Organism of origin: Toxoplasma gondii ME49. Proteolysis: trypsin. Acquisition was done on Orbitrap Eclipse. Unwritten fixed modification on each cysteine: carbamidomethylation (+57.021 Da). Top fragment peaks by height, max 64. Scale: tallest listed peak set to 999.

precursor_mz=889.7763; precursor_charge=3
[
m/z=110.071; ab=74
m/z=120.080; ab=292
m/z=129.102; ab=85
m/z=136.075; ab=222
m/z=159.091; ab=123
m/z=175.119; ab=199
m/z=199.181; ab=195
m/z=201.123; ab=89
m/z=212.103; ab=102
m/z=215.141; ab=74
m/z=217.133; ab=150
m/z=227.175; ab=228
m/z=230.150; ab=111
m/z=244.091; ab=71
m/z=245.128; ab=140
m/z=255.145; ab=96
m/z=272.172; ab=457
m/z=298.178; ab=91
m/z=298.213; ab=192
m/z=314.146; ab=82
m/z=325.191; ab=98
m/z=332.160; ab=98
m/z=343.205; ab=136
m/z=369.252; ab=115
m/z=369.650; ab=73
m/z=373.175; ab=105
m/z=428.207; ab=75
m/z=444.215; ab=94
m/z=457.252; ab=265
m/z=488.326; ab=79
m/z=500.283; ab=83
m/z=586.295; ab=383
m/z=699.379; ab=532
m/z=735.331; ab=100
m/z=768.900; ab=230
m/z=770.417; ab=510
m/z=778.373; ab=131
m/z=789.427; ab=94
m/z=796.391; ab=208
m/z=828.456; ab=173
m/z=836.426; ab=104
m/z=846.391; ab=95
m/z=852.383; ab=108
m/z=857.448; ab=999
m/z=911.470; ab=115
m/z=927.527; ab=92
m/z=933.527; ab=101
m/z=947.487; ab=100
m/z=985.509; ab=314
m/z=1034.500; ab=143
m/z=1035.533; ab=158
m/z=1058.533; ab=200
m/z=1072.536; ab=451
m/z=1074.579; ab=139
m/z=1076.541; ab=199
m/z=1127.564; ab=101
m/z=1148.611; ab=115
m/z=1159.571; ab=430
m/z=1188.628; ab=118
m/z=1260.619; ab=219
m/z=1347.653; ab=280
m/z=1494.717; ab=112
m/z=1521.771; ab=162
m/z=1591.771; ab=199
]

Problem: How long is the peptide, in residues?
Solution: 25 residues.

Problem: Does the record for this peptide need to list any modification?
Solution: No, there is none to report.

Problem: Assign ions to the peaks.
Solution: {"y1 +R": 175.119, "y2 +P": 272.172, "y4 +NA": 457.252, "y5 +E": 586.295, "y6 +L": 699.379, "y7 +A": 770.417, "y8 +S": 857.448, "y9 +Q": 985.509, "y10 +S": 1072.536, "y11 +S": 1159.571, "y12 +T": 1260.619, "y13 +S": 1347.653, "y14 +F": 1494.717, "y15 +P": 1591.771, "y15(2+)": 796.391, "b2 +LL": 227.175, "b3 +A": 298.213, "b4 +A": 369.252, "b7 +FSW": 789.427, "b10 +ASE": 1076.541, "y2-NH3": 255.145, "b10-H2O": 1058.533, "a2": 199.181, "internal PF-CO": 217.133, "internal EN": 244.091, "internal PF": 245.128, "internal PFS": 332.160, "Imm-F": 120.080, "Imm-W": 159.091}

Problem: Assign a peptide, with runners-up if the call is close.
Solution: LLAAFSWASEPFSTSSQSALENAPR [confident]

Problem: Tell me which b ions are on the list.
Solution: b2, b3, b4, b7 and b10.

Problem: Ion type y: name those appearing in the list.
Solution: y1, y2, y4, y5, y6, y7, y8, y9, y10, y11, y12, y13, y14 and y15.

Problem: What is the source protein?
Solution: Diaminopimelate decarboxylase (TGME49_278740, S8EW98), residues 153 to 177.

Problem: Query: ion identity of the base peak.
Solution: The annotation at m/z 857.448 is y8, which stands for the last 8 residues (SALENAPR), charge 1+.